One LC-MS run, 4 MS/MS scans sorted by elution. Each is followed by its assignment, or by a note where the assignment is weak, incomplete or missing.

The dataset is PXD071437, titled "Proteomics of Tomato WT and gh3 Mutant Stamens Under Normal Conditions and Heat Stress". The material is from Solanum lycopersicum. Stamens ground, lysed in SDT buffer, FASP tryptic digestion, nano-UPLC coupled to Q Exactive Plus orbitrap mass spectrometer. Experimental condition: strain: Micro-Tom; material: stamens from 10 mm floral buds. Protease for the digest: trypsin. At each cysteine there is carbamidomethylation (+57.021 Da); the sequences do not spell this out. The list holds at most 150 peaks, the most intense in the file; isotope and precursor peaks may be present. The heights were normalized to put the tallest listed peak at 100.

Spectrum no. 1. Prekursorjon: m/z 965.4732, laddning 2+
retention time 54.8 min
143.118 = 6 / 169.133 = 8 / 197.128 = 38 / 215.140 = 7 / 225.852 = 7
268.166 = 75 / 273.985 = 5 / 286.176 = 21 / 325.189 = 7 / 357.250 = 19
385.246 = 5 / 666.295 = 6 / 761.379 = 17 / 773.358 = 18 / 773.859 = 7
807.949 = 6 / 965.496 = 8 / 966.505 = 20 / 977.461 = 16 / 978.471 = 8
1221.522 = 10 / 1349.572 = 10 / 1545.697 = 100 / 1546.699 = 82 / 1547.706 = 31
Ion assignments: 761.379: y(7), 977.461: y(9), 1221.522: y(11), 1349.572: y(12), 1545.697: y(14), 773.358: y(14)^2+, 215.140: b(2), 286.176: b(3), 385.246: b(4), 666.295: y(12)-H2O^2+, 197.128: b(2)-H2O, 268.166: b(3)-H2O, 357.250: a(4), 325.189: int. PVQ, 773.859: y(14)^2+ M+1, 978.471: y(9) M+1, 1546.699: y(14) M+1, 1547.706: y(14) M+2
Match: ITAVPVQEDSEGLSEAER [90%]
Formula: C80H132N22O33
Matched intensity: 89%

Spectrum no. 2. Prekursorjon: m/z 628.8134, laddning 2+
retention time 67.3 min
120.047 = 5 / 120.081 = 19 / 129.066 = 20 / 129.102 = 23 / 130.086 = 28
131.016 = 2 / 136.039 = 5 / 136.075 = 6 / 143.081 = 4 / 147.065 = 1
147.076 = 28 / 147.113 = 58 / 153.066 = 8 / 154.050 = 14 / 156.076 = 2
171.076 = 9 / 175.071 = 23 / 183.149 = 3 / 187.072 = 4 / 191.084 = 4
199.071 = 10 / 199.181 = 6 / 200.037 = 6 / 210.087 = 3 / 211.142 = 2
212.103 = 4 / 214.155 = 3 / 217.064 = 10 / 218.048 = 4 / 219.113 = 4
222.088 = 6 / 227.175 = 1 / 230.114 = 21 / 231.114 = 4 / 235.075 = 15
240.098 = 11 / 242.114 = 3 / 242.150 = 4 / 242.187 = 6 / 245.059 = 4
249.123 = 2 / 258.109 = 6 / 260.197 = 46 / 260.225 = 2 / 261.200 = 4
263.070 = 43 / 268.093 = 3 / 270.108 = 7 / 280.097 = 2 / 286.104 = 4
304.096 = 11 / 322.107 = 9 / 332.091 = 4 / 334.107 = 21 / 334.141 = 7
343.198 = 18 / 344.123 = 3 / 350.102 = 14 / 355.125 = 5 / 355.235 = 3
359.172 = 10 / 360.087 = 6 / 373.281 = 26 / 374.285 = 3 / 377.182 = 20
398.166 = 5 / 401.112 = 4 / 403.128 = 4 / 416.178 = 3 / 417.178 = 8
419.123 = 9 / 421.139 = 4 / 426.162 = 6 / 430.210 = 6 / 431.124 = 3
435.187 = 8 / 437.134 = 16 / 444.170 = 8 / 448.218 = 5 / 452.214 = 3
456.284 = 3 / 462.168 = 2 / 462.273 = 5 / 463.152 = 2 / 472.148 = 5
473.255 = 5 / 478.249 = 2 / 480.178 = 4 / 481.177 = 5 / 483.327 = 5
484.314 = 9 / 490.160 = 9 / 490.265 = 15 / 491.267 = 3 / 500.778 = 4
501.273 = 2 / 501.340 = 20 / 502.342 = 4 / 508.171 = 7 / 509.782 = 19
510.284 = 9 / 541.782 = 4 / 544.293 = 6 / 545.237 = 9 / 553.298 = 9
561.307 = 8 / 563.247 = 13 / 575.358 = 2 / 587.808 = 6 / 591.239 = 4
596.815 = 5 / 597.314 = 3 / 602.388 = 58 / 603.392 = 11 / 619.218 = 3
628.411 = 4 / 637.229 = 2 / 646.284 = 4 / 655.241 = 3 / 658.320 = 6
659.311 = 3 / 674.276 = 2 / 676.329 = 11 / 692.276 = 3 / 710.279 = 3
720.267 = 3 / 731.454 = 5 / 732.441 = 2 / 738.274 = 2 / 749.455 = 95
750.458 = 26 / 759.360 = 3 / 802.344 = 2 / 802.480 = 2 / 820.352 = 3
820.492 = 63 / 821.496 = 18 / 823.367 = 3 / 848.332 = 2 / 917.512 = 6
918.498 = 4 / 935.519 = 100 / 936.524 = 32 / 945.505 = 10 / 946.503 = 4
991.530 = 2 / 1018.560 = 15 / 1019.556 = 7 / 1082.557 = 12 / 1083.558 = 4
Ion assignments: 147.113: y(1), 260.197: y(2), 373.281: y(3), 501.340: y(4), 602.388: y(5), 749.455: y(6), 820.492: y(7), 935.519: y(8), 1082.557: y(9), 541.782: y(9)^2+, 175.071: b(2), 322.107: b(3), 437.134: b(4), 508.171: b(5), 655.241: b(6), 129.102: y(1)-H2O, 130.086: y(1)-NH3, 242.187: y(2)-H2O, 483.327: y(4)-H2O, 484.314: y(4)-NH3, 802.480: y(7)-H2O, 917.512: y(8)-H2O, 918.498: y(8)-NH3, 1018.560: y(9)-CH4SO, 509.782: y(9)-CH4SO^2+, 258.109: b(3)-CH4SO, 304.096: b(3)-H2O, 419.123: b(4)-H2O, 444.170: b(5)-CH4SO, 490.160: b(5)-H2O, 591.239: b(6)-CH4SO, 637.229: b(6)-H2O, 738.274: b(7)-H2O, 820.352: b(8)-CH4SO, 147.076: a(2), 480.178: a(5), 596.815: precursor-CH4SO^2+, 187.072: int. DA, 199.181: int. IL-CO, 212.103: int. TQ-H2O, 214.155: int. QI-CO, 217.064: int. SM[+15.9949]-H2O, 219.113: int. AF, 227.175: int. IL, 230.114: int. TQ, 231.114: int. FT-H2O, 235.075: int. SM[+15.9949], 242.150: int. QI, 249.123: int. FT, 263.070: int. M[+15.9949]D, 332.091: int. SM[+15.9949]D-H2O, 334.107: int. M[+15.9949]DA, 334.141: int. DAF, 343.198: int. TQI, 350.102: int. SM[+15.9949]D, 355.235: int. QIL, 359.172: int. FTQ-H2O, 377.182: int. FTQ, 421.139: int. SM[+15.9949]DA, 435.187: int. DAFT, 448.218: int. AFTQ, 456.284: int. TQIL, 481.177: int. M[+15.9949]DAF, 490.265: int. FTQI, 120.081: imm. F, 261.200: y(2) M+1, 374.285: y(3) M+1, 491.267: int. FTQI M+1, 502.342: y(4) M+1, 510.284: y(9)-CH4SO^2+ M+1, 597.314: precursor-CH4SO^2+ M+1, 603.392: y(5) M+1, 750.458: y(6) M+1, 821.496: y(7) M+1, 936.524: y(8) M+1, 1019.556: y(9)-CH4SO M+1, 1083.558: y(9) M+1
Match: SSM[+15.9949]DAFTQILK [99%]
Formula: C54H89N13O19S
Matched intensity: 76%

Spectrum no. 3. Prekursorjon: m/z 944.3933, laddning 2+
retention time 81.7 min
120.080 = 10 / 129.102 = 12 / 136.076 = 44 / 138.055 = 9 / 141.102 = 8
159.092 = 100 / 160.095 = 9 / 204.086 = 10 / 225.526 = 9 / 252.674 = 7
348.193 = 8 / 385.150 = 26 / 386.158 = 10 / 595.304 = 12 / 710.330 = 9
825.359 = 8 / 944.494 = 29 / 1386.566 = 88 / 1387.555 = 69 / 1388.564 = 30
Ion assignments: 595.304: y(4), 710.330: y(5), 825.359: y(6), 1386.566: y(11), 385.150: b(3)-H2O, 120.080: imm. F, 136.076: imm. Y, 159.092: imm. W, 160.095: imm. W M+1
Match: DTWVPAYDDDDFCLR [90%]
Formula: C83H114N20O29S
Matched intensity: 60%

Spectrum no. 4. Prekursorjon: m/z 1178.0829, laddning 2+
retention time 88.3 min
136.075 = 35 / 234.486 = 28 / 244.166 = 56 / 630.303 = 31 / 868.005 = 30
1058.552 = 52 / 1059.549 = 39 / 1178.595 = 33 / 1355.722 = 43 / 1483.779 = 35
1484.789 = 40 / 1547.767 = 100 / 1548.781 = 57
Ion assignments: 244.166: y(2), 630.303: y(6), 1058.552: y(10), 1547.767: y(15), 1355.722: y(13)-CH4SO, 1483.779: y(15)-CH4SO, 136.075: imm. Y, 1059.549: y(10) M+1, 1484.789: y(15)-CH4SO M+1, 1548.781: y(15) M+1
Match: YGSSNLSVGATLM[+15.9949]PFALGDDVPK [60%]; else something unlisted [40%]